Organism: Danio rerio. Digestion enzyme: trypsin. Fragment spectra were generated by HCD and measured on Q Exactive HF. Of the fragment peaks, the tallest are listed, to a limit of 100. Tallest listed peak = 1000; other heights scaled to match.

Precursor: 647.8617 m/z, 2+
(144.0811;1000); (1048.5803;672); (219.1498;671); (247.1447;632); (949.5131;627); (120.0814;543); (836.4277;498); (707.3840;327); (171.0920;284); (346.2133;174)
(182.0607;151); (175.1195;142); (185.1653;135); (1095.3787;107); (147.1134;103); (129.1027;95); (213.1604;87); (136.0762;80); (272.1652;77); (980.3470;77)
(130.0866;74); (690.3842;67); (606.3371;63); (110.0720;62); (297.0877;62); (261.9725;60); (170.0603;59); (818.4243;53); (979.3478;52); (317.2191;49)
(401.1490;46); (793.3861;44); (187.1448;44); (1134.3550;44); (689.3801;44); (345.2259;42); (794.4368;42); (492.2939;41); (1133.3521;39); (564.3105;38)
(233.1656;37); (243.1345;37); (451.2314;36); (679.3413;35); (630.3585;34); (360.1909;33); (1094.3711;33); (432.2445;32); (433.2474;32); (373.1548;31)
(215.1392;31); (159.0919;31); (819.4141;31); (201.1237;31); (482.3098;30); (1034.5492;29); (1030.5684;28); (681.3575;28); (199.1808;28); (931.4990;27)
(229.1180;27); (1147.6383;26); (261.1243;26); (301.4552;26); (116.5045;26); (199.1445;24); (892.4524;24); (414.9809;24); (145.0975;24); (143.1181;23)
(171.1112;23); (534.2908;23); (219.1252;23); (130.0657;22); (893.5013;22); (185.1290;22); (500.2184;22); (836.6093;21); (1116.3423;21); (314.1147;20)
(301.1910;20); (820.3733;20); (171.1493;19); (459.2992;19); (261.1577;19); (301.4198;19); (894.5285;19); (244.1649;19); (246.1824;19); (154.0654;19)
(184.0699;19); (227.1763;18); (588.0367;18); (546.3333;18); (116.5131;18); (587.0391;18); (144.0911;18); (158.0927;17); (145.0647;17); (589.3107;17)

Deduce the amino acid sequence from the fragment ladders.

With m/z 647.8617 and charge 2+, the precursor has a neutral mass of 1293.709 Da.

The y ions, taken from the C-terminus, build up from water plus a proton (19.018):
y1 175.1195: +156.1017 = R
y3 345.2259: +170.1064 = perhaps A + V, or G + L/I (order unknown)
y4 492.2939: +147.0680 = F
y5 606.3371: +114.0432 = N
y6 707.3840: +101.0469 = T
y7 836.4277: +129.0437 = E
y8 949.5131: +113.0854 = L/I
y9 1048.5803: +99.0672 = V
Step from the last y ion to MH+: 246.14 = perhaps F + V (order unknown)

b series, N-terminal residue first, counted from a proton (1.007):
b2 247.1447: +246.1374 = perhaps F + V (order unknown)
b3 346.2133: +99.0686 = V
b4 459.2992: +113.0859 = L/I

The steps fix (246.1374 Da)VLETNF(170.1064 Da)R, where a mass stands for residues that they leave open. I and L are not distinguished.

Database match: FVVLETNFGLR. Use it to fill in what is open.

- FV: calculated 246.137, observed 246.1374
- GL: calculated 170.106, observed 170.1064
The whole peptide comes to 1293.708 Da, against 1293.709 measured.

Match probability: 99%
Ion assignments: 120.0814 is Imm-F, 143.1181 is int. GL-28, 158.0927 is y1-17, 171.1112 is int. GL, 171.1493 is int. VV-28, 175.1195 is y1, 185.1653 is int. VL-28, 199.1445 is int. VV, 213.1604 is int. VL, 215.1392 is int. LE-28, 219.1498 is a2, 243.1345 is int. LE, 247.1447 is b2, 345.2259 is y3, 346.2133 is b3, 459.2992 is b4, 492.2939 is y4, 589.3107 is y5-17, 606.3371 is y5, 707.3840 is y6, 818.4243 is y7-18, 836.4277 is y7, 931.4990 is y8-18, 949.5131 is y8, 1030.5684 is y9-18, 1048.5803 is y9